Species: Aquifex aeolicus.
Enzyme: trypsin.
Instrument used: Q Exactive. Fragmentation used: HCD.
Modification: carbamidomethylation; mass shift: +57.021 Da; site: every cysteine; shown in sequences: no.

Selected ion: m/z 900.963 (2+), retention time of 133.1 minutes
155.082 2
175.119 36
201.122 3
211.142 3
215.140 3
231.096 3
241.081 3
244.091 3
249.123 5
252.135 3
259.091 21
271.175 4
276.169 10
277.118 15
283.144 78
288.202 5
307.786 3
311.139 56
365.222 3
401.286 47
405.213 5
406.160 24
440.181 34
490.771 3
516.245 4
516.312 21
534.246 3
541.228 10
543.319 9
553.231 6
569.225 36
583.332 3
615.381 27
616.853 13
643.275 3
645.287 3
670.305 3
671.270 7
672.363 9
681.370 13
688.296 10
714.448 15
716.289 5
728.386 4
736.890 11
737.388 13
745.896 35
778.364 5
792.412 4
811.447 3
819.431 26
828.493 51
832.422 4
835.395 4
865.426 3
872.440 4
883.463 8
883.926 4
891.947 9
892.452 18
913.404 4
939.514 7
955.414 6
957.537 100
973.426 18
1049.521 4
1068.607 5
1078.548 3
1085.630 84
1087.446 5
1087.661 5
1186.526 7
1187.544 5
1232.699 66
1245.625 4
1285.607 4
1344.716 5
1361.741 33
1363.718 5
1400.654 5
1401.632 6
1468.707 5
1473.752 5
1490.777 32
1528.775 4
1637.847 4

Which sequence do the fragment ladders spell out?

Precursor m/z 900.963 at 2+ works out to 1799.911 Da neutral mass.

y ladder as read from the C-terminus, with water plus a proton (19.018) as the base:
y1 175.119: +156.101 = R
y2 288.202: +113.083 = L/I
y3 401.286: +113.084 = L/I
y4 516.312: +115.026 = D
y5 615.381: +99.069 = V
y6 714.448: +99.067 = V
y7 828.493: +114.045 = N
y8 957.537: +129.044 = E
y9 1085.630: +128.093 = K
y10 1232.699: +147.069 = F
y11 1361.741: +129.042 = E
y12 1490.777: +129.036 = E
y13 1637.847: +147.070 = F
What remains between the final y ion and the whole peptide (MH+)? 163.07 = Y

From a start of one proton (1.007), the b ions read from the N-terminal end:
b2 311.139: +310.132 = tentatively F + Y, order unknown
b3 440.181: +129.042 = E
b4 569.225: +129.044 = E
b5 716.289: +147.064 = F
b7 973.426: +257.137 = tentatively E + K, or R + T, order unknown
b9 1186.526: +213.100 = tentatively N + V, order unknown
b10 1285.607: +99.081 = V

Result: YFEEFKENVVDLLR, 1799.909 Da (calculated). Note that the steps do not separate L from I.

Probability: 99%
Ion assignments: 175.119 = y1, 231.096 = internal-EE-CO, 241.081 = internal-EE-H2O, 244.091 = internal-EN, 249.123 = internal-FE-CO, 259.091 = internal-EE, 271.175 = y2-NH3, 276.169 = internal-FK, 277.118 = internal-FE, 283.144 = a2, 288.202 = y2, 311.139 = b2, 401.286 = y3, 405.213 = internal-EFK, 406.160 = internal-FEE, 440.181 = b3, 516.312 = y4, 541.228 = a4, 543.319 = y9++, 553.231 = internal-FEEF, 569.225 = b4, 615.381 = y5, 616.853 = y10++, 672.363 = y11-H2O++, 681.370 = y11++, 688.296 = a5, 714.448 = y6, 716.289 = b5, 736.890 = y12-H2O++, 737.388 = y12-NH3++, 745.896 = y12++, 819.431 = y13++, 828.493 = y7, 891.947 = parent-H2O++, 892.452 = parent-NH3++, 939.514 = y8-H2O, 955.414 = b7-H2O, 957.537 = y8, 973.426 = b7, 1068.607 = y9-NH3, 1085.630 = y9, 1186.526 = b9, 1232.699 = y10, 1285.607 = b10, 1344.716 = y11-NH3, 1361.741 = y11, 1473.752 = y12-NH3, 1490.777 = y12, 1637.847 = y13